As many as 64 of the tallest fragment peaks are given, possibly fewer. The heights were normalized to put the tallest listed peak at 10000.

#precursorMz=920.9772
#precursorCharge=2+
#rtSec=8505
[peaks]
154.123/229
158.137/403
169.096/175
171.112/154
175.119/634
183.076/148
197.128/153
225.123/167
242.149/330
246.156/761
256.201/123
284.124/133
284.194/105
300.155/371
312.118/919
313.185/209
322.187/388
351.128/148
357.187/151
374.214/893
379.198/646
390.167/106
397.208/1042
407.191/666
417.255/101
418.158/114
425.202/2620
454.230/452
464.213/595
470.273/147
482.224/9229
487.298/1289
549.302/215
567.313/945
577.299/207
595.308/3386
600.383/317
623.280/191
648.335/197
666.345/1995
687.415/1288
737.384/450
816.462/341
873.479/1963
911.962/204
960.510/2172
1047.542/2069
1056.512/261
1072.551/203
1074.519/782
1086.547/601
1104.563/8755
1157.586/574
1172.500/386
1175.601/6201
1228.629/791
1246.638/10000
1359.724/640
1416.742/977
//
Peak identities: 175.119: y1 +R; 246.156: y2 +A; 374.214: y3 +Q; 487.298: y4 +L; 600.383: y5 +I; 687.415: y6 +S; 816.462: y7 +E; 873.479: y8 +G; 960.510: y9 +S; 1047.542: y10 +S; 1104.563: y11 +G; 1175.601: y12 +A; 1246.638: y13 +A; 1359.724: y14 +I; 1416.742: y15 +G; 183.076: b2 +(pyro)-QA; 312.118: b3 +E; 425.202: b4 +L; 482.224: b5 +G; 595.308: b6 +I; 666.345: b7 +A; 737.384: b8 +A; 357.187: y3-NH3; 470.273: y4-NH3; 1086.547: y11-H2O; 1157.586: y12-H2O; 1228.629: y13-H2O; 407.191: b4-H2O; 464.213: b5-H2O; 577.299: b6-H2O; 648.335: b7-H2O; 284.124: a3; 397.208: a4; 454.230: a5; 567.313: a6; 911.962: p-H2O++; 171.112: internal-LG; 242.149: internal-LQ; 284.194: internal-LGI; 300.155: internal-ELG; 313.185: internal-LQA
Possible identities:
1) (pyro)-QAELGIAAGSSGESILQAR	99%
Elemental formula: C77H129N23O29
Calculated monoisotopic mass: 1839.9327 Da
Protein match: Uncharacterized protein (CHLRE_07g333150v5, A0A2K3DK07)
Position in protein: 175-193
Precursor neutral mass: 1839.940 Da
Residues whose order the peaks leave open: Q1-A2

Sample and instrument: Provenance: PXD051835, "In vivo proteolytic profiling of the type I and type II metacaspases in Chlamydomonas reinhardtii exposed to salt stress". The sample originates from Chlamydomonas reinhardtii. Peptides were generated by digestion with trypsin. MS used: Q Exactive HF.